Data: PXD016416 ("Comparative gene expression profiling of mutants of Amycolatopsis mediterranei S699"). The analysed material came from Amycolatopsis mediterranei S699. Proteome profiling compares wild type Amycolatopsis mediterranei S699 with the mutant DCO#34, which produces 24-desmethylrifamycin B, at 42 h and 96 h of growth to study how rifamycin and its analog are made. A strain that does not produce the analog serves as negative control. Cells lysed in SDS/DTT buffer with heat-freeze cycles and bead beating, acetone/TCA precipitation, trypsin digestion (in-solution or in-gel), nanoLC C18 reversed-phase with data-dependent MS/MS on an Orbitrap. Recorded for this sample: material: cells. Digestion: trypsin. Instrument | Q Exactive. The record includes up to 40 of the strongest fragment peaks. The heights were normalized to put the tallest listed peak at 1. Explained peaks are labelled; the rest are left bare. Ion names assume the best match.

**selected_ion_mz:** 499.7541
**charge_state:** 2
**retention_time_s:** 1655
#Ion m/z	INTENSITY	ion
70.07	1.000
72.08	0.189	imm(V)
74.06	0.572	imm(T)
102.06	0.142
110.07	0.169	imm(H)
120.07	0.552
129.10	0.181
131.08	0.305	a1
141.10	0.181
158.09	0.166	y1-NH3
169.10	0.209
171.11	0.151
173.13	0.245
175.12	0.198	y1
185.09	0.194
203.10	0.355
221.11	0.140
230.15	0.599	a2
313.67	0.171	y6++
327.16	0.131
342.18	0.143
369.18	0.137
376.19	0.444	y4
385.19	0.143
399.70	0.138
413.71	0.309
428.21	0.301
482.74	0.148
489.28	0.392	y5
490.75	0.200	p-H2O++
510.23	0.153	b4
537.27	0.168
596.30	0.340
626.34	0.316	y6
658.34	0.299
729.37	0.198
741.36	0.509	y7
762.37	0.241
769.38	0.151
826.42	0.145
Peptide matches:
  (cam)-TVDHISGGR (possible)
  TVD(cam)HISGGR (unlikely)